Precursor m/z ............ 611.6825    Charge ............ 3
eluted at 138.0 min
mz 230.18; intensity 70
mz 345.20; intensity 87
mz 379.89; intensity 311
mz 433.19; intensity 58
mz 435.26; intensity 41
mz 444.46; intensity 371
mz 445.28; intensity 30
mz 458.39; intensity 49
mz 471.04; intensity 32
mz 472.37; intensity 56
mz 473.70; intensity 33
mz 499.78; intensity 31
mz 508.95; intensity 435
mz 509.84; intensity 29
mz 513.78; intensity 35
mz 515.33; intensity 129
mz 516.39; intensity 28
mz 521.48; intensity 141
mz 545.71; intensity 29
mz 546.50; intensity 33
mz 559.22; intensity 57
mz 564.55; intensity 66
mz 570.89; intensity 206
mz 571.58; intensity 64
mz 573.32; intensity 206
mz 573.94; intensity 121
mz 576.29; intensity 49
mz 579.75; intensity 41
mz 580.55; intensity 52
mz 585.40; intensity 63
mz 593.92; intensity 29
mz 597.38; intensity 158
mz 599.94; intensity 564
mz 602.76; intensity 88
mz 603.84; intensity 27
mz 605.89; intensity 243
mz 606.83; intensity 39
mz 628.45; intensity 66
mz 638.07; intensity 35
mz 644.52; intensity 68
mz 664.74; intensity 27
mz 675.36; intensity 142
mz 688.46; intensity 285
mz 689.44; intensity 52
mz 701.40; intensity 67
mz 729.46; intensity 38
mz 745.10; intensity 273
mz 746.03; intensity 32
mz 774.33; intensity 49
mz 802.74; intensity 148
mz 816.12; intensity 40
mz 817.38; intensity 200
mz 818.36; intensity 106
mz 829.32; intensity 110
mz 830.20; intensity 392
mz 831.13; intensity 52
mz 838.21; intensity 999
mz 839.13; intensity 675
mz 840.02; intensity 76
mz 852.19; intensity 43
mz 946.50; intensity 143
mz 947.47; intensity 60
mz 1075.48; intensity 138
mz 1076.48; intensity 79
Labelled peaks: y4^2 at 379.89; y5^2 +E at 444.46; y6^2 +E at 508.95; y7^2 +E at 573.32; y8^2 +E at 638.07; y10^2 +LT at 745.10; b1 +(tmt)-D at 345.20; b2 +L at 458.39; b5 +TEE at 817.38; b6 +E at 946.50; b6^2 at 473.70; b7 +E at 1075.48; b10^2 +LLK(tmt) at 830.20; y2-17 at 515.33; y3-17 at 628.45; b4 or y9^2 at 688.46; prec-18^3 at 605.89; y2-17 13C at 516.39; b5 13C at 818.36; b6 13C at 947.47; b7 13C at 1076.48
Candidate sequences:
  (tmt)-DLTEEEELLK(tmt)R	75%
  (tmt)-DITEEEELLK(tmt)R	20%

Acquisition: The sample material stems from Rattus norvegicus. The sample: strain: Han Wistar (RjHan:WI); time: 12 weeks on diet; diet: CDAA and CSAA animals mixed in one TMT plex. Digested with trypsin. MS instrument: Orbitrap Fusion Lumos | fragmentation: CID. Fragment masses are of low resolution, good to about 0.5 m/z.